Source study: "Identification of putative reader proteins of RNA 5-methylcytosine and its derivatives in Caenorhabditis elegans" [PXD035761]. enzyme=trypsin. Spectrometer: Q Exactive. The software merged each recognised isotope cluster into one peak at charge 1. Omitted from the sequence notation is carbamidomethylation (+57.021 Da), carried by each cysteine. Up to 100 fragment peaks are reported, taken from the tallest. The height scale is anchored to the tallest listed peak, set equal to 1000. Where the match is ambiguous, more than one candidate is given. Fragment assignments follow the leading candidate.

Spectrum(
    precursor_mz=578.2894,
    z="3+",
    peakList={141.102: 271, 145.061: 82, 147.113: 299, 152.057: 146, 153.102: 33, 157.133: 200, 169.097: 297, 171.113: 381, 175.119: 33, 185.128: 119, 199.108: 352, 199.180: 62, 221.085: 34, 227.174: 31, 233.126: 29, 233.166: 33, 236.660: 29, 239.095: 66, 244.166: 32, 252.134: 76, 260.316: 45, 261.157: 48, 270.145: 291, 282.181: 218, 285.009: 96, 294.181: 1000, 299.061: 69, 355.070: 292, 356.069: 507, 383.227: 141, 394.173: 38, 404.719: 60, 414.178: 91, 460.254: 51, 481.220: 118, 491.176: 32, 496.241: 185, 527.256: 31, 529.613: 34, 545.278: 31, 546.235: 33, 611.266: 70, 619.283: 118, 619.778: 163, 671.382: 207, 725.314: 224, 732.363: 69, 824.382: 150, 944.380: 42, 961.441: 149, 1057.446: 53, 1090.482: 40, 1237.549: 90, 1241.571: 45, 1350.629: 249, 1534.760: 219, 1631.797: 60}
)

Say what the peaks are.
y1 +K = 147.11, y2 +F = 294.18, y4 +SD = 496.24, y5 +N(deam) = 611.27, y6 +N = 725.31, y7 +V = 824.38, y8 +H = 961.44, y8++ = 481.22, y9 +E = 1090.48, y10 +F = 1237.55, y10++ = 619.28, y11 +I = 1350.63, y12++ +L = 732.36, y13 +A = 1534.76, y14 +P = 1631.80, b2 +TP = 199.11, b3 +A = 270.15, b4 +L = 383.23, b3-H2O = 252.13, a2 = 171.11, int. PA-CO = 141.10, int. AL-CO = 157.13, int. PA = 169.10, int. AL = 185.13, int. LI-CO = 199.18, int. LI = 227.17, int. PAL = 282.18, int. FEH = 414.18

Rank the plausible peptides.
TPALIFEHVNN(deam)SDFK (confidence 0.98)

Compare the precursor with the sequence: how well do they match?
Computed m/z 578.2895, giving -0.2 ppm error.

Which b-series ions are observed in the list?
b2, b3 and b4.

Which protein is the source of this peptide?
Casein kinase II subunit alpha (kin-3, P18334), residues 107 to 121.